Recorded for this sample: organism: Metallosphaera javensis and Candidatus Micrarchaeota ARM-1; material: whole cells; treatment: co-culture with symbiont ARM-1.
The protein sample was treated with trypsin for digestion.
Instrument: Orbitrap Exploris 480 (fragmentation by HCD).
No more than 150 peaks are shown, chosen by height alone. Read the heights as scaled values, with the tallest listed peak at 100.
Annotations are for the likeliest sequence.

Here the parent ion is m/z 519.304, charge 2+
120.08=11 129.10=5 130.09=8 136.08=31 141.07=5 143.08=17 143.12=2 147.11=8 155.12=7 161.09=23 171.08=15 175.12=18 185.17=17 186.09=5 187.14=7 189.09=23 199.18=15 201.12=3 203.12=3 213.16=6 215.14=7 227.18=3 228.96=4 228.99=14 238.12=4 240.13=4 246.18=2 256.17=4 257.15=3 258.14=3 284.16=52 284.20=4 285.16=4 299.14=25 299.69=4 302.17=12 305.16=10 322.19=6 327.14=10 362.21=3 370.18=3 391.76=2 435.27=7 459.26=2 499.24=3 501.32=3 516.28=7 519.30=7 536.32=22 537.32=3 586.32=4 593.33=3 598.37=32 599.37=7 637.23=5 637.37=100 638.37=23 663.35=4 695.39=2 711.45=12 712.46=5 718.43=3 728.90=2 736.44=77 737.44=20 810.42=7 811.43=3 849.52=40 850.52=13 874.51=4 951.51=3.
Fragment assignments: 175.12 (y1 +R) | 322.19 (y2 +F) | 435.27 (y3 +I) | 536.32 (y4 +T) | 637.37 (y5 +T) | 736.44 (y6 +V) | 849.52 (y7 +L) | 189.09 (b2 +ST) | 302.17 (b3 +L) | 305.16 (y2-NH3) | 718.43 (y6-H2O) | 171.08 (b2-H2O) | 284.16 (b3-H2O) | 161.09 (a2) | 185.17 (internal-LV-CO) | 187.14 (internal-TL-CO) | 201.12 (internal-VT) | 213.16 (internal-LV) | 215.14 (internal-TL) | 362.21 (internal-TIF) | 120.08 (imm. F) | 285.16 (b3-H2O iso1) | 537.32 (y4 iso1) | 638.37 (y5 iso1) | 737.44 (y6 iso1) | 850.52 (y7 iso1)
Sequence: STLVTTIFR (prob. 99%)
Intensity explained: 63% | Measured neutral mass: 1036.593 Da | Residues the ladder does not order: S1-T2